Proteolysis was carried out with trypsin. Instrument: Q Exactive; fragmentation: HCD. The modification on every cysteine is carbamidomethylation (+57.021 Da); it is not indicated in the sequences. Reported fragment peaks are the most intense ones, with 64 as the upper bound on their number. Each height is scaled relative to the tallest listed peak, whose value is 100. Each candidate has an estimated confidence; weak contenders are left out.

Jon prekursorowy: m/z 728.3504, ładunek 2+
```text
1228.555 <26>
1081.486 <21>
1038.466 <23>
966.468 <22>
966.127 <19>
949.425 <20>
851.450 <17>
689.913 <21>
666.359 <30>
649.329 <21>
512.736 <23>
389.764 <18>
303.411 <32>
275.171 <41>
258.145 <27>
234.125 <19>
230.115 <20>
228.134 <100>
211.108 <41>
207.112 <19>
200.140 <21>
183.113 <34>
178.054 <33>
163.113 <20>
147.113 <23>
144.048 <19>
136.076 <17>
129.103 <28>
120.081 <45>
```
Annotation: 147.113 is y1 | 275.171 is y2 | 666.359 is y5 | 851.450 is y7 | 966.468 is y8 | 1081.486 is y9 | 1228.555 is y10 | 228.134 is b2 | 129.103 is y1-H2O | 258.145 is y2-NH3 | 649.329 is y5-NH3 | 949.425 is y8-NH3 | 211.108 is b2-NH3 | 200.140 is a2 | 120.081 is immonium F
Match: LNFDDNASFR(cit)QK
ID confidence: 90%
Formula: C63H94N18O22
Error: +5.0 ppm
Explained intensity: 60%
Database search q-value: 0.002
Precursor neutral mass: 1454.686 Da